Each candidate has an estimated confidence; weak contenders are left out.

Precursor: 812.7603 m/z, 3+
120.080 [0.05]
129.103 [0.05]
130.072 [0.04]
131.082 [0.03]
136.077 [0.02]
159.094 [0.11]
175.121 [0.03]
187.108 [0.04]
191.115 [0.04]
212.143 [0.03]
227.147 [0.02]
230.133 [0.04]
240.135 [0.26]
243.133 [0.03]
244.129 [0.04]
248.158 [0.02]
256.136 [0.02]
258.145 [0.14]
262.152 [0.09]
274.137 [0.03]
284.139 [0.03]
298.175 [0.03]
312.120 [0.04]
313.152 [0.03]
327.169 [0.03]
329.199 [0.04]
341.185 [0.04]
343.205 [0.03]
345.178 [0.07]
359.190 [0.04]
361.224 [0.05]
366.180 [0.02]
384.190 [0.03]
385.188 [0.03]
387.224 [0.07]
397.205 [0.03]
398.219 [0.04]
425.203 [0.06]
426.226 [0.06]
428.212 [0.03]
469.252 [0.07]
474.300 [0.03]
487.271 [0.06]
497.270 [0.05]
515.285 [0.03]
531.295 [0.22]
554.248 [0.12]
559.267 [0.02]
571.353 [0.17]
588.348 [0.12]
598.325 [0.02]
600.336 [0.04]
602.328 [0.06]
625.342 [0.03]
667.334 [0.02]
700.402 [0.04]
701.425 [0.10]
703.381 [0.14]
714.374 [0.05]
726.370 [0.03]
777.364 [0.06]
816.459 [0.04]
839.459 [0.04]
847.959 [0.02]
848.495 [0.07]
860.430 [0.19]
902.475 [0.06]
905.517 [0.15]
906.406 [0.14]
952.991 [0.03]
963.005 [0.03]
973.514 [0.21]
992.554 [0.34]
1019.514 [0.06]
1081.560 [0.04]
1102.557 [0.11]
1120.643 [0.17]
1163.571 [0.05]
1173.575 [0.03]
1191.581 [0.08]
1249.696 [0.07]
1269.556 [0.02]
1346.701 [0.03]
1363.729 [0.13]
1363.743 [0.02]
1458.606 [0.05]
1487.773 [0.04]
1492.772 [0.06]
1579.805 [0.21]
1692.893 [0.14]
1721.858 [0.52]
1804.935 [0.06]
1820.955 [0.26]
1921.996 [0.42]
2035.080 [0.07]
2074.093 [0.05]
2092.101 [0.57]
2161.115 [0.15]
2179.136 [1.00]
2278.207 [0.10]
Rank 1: ASVSGLTQISENEKSGFINLVSR
Probability correct: 99%
Other candidates: none close
Modifications: none
Chemical formula: C104H174N30O37
Theoretical neutral mass: 2435.2656 Da
Protein's organism: Cucumis melo
Observed mass: 2435.259 Da
Order taken from the database: A1-S2
Interpreted peaks: 120.080: imm(F), 131.082: a2, 175.121: y1, 187.108: internal-SV, 240.135: b3-H2O, 244.129: internal-VSG, 258.145: b3, 262.152: y2, 327.169: b4-H2O, 343.205: y3-H2O, 345.178: b4, 359.190: internal-SGLT, 361.224: y3, 384.190: b5-H2O, 474.300: y4, 497.270: b6-H2O, 515.285: b6, 588.348: y5, 598.325: b7-H2O, 625.342: y11++, 701.425: y6, 726.370: b8-H2O, 839.459: b9-H2O, 848.495: y7, 902.475: y16-NH3++, 905.517: y8, 952.991: y17-NH3++, 992.554: y9, 1081.560: y20-NH3++, 1120.643: y10, 1249.696: y11, 1346.701: y12-NH3, 1363.729: y12, 1492.772: y13, 1579.805: y14, 1692.893: y15, 1820.955: y16, 1921.996: y17, 2035.080: y18, 2074.093: y19-H2O, 2092.101: y19, 2161.115: y20-H2O, 2179.136: y20, 2278.207: y21

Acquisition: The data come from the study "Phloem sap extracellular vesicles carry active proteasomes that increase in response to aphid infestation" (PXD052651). Sample from Cucumis melo var. momordica. Conditions of this sample: material: phloem sap extracellular vesicles. Proteolytic enzyme: trypsin. Instrument used: TripleTOF 5600.